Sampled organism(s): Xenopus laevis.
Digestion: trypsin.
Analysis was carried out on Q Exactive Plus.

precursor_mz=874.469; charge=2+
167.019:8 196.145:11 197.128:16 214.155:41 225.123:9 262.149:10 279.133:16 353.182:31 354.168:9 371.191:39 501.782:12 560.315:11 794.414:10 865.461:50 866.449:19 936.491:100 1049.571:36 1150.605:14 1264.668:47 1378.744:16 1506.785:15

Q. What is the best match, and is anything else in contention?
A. QIEINTIAASFGGLASR (99%)

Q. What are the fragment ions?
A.
- y2, 262.149
- y6, 560.315
- y8, 794.414
- y9, 865.461
- y10, 936.491
- y11, 1049.571
- y12, 1150.605
- y13, 1264.668
- y15, 1506.785
- b3, 371.191
- b2-NH3, 225.123
- b3-H2O, 353.182
- b3-NH3, 354.168
- b8-NH3, 866.449
- a2, 214.155

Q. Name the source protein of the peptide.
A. Glutathione synthetase (gss, P35668), residues 142 to 158 (other genes whose proteins hold it: 1).

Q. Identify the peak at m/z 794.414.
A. Identity of m/z 794.414: y8 - the last 8 residues (SFGGLASR), charge 1+.